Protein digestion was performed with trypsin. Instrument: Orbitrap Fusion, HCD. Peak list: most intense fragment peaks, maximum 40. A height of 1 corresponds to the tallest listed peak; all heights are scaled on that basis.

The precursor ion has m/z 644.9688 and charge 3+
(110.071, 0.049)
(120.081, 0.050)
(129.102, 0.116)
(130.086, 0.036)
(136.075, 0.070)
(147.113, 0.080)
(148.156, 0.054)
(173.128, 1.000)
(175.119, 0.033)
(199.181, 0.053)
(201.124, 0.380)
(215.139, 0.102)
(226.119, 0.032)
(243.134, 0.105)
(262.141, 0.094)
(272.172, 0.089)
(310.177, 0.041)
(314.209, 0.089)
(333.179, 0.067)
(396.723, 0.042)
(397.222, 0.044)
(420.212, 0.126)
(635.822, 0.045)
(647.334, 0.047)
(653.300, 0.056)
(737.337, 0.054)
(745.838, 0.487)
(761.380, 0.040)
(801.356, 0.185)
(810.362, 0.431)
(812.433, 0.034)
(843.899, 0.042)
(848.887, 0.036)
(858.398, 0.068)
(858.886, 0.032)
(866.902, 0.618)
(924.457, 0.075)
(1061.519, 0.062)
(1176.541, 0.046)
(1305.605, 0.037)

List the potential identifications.
SLLEGQEDHYNNLSAS[Formyl]K, fairly high

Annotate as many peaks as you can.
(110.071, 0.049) [imm. H]
(120.081, 0.050) [?]
(129.102, 0.116) [y1-H2O]
(130.086, 0.036) [y1-NH3]
(136.075, 0.070) [imm. Y]
(147.113, 0.080) [y1]
(148.156, 0.054) [?]
(173.128, 1.000) [a2]
(175.119, 0.033) [?]
(199.181, 0.053) [?]
(201.124, 0.380) [b2]
(215.139, 0.102) [internal-LE-CO]
(226.119, 0.032) [?]
(243.134, 0.105) [internal-LE]
(262.141, 0.094) [y2]
(272.172, 0.089) [?]
(310.177, 0.041) [?]
(314.209, 0.089) [b3]
(333.179, 0.067) [y3]
(396.723, 0.042) [?]
(397.222, 0.044) [?]
(420.212, 0.126) [y4]
(635.822, 0.045) [?]
(647.334, 0.047) [y6]
(653.300, 0.056) [y11 2+]
(737.337, 0.054) [?]
(745.838, 0.487) [y13 2+]
(761.380, 0.040) [y7]
(801.356, 0.185) [y14-H2O 2+]
(810.362, 0.431) [y14 2+]
(812.433, 0.034) [?]
(843.899, 0.042) [?]
(848.887, 0.036) [?]
(858.398, 0.068) [y15-NH3 2+]
(858.886, 0.032) [?]
(866.902, 0.618) [y15 2+]
(924.457, 0.075) [y8]
(1061.519, 0.062) [y9]
(1176.541, 0.046) [y10]
(1305.605, 0.037) [y11]

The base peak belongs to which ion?
m/z 173.128 is due to a2, that is, the first 2 residues (SL), charge 1+, minus CO.

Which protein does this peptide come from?
Keratin, type I cytoskeletal 19 (KRT19, P08727), residues 382 to 398.

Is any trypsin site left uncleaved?
No site was missed.